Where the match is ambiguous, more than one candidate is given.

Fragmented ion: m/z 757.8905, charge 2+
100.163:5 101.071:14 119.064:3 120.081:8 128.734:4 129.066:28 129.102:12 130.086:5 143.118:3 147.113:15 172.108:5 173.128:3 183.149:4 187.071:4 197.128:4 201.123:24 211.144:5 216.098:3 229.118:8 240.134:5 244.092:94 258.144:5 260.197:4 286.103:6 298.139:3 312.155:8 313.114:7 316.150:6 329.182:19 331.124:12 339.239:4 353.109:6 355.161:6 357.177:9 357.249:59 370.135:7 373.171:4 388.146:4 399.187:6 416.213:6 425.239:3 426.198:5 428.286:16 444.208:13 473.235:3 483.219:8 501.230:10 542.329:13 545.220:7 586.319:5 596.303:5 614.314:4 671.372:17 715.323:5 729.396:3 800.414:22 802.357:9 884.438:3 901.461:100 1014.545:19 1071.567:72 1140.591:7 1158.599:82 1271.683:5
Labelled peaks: 101.071: a2+ | 129.066: b2+ | 129.102: y1-H2O+ | 130.086: y1-NH3+ | 147.113: y1+ | 173.128: LS-CO internal | 183.149: PL-CO internal | 187.071: AD internal | 201.123: LS internal | 211.144: PL internal | 216.098: a3+ | 229.118: DL internal | 240.134: LSG-H2O internal | 244.092: b3+ | 258.144: LSG internal | 260.197: y2+ | 298.139: DLS-H2O internal | 316.150: DLS internal | 329.182: a4+ | 339.239: y3-H2O+ | 357.177: b4+ | 357.249: y3+ | 373.171: DLSG internal | 416.213: a5+ | 426.198: b5-H2O+ | 428.286: y4+ | 444.208: b5+ | 473.235: a6+ | 483.219: b6-H2O+ | 501.230: b6+ | 542.329: y5+ | 586.319: a7+ | 596.303: b7-H2O+ | 614.314: b7+ | 671.372: y6+ | 800.414: y7+ | 884.438: y8-NH3+ | 901.461: y8+ | 1014.545: y9+ | 1071.567: y10+ | 1140.591: y11-H2O+ | 1158.599: y11+ | 1271.683: y12+
Top hit: GADLSGITEENAPLK
Estimated probability: 99%
Other candidates: n/a
Modifications: none
Calculated monoisotopic mass: 1513.7624 Da
Intensity explained: 86%
Bond coverage: 13 of 14
Observed mass: 1513.766 Da
Residues whose order the peaks leave open: G1-A2

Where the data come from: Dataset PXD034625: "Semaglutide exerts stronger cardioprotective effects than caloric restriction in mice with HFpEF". Source species: Mus musculus. Conditions of this sample: material: blood plasma. Peptides were generated by digestion with trypsin. Fragmentation method: HCD.